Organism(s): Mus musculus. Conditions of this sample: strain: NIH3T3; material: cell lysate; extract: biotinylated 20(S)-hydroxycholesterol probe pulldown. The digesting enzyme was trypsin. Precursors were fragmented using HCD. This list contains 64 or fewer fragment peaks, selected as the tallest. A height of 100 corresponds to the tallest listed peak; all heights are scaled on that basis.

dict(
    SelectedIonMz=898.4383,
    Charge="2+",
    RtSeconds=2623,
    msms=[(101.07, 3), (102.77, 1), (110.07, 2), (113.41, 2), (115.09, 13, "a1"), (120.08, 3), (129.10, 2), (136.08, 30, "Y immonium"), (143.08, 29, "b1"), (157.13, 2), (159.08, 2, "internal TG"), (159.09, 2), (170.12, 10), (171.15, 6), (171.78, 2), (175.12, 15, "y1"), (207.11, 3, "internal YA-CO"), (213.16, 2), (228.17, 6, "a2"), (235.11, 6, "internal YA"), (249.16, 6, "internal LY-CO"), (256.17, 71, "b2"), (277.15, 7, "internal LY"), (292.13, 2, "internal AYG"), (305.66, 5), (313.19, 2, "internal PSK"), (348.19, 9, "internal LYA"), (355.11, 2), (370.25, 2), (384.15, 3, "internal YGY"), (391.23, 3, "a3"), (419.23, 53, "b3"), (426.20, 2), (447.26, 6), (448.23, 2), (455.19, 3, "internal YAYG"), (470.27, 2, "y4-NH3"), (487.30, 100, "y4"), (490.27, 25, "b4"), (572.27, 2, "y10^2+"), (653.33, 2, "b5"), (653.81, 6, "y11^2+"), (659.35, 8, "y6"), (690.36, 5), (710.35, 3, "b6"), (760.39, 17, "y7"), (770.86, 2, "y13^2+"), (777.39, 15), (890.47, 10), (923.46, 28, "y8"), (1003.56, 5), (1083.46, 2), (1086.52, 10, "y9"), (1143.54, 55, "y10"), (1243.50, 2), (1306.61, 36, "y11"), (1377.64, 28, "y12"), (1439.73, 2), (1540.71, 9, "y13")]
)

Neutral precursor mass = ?
Neutral mass: 1794.862 Da; formula: (m/z − 1.00728) × 2.

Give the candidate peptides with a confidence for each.
[Carbamyl]-VLYAYGYYTGDPSKR
Confidence: 0.90

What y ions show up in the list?
y1, y4, y6, y7, y8, y9, y10, y11, y12 and y13.

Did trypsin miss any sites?
1, on the C-terminal side of K14.

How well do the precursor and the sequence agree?
Taking 898.4361 as the calculated m/z, the error equals +2.4 ppm.

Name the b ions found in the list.
b1, b2, b3, b4, b5 and b6.